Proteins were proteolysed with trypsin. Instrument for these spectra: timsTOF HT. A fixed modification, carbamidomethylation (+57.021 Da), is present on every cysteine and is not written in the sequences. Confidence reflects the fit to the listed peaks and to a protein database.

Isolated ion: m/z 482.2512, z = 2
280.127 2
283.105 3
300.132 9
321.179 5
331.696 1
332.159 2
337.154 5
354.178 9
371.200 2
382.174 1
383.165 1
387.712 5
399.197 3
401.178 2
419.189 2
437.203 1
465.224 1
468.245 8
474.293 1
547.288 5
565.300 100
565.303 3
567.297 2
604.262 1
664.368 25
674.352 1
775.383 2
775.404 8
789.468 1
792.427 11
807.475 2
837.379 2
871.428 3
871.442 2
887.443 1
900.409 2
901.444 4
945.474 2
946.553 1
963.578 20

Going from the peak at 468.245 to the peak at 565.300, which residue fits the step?
Peak-to-peak difference 97.055; matches proline (P), residue mass 97.053.

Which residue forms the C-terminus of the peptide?
K (lysine).

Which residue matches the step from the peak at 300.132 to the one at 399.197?
The gap is 99.065, which matches valine (V), residue mass 99.068.

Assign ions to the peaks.
321.179 [y3], 468.245 [y4], 565.300 [y5], 664.368 [y6], 792.427 [y7], 300.132 [b3], 399.197 [b4], 547.288 [y5-H2O], 775.404 [y7-NH3], 387.712 [y7-H2O^2], 283.105 [b3-NH3], 382.174 [b4-NH3], 332.159 [int(PFS)]

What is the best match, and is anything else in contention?
GNQVPFSSK
Posterior probability: 99%
Next best: none

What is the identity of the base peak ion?
Peak at m/z 565.300, assigned y5: the last 5 residues (PFSSK), charge 1+.

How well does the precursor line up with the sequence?
With a calculated m/z of 482.2483, the error comes to +5.9 ppm.